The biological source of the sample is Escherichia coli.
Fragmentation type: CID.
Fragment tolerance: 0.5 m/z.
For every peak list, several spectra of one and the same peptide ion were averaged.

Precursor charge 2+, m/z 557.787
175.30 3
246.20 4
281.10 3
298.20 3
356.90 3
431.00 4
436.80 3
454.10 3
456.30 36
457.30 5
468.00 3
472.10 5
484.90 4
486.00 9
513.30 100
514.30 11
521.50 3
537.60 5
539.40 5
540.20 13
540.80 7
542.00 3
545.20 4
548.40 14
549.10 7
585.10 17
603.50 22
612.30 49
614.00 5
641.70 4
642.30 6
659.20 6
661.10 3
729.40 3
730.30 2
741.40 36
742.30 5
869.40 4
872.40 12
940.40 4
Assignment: GNAMEVGPLAR [99%]
PTMs: none
Calculated mass: 1113.5601 Da
Protein: Hydrogenase-1 large chain (hyaB, P0ACD8)
Location: 405-415
Taxon: Escherichia coli
Identified fragments:
246.20 → y2
456.30 → y4
513.30 → y5
612.30 → y6
741.40 → y7
872.40 → y8
436.80 → y8 2+
659.20 → b7
869.40 → b9
940.40 → b10
486.00 → b5-NH3
585.10 → b6-NH3
642.30 → b7-NH3
457.30 → y4 iso1
514.30 → y5 iso1
742.30 → y7 iso1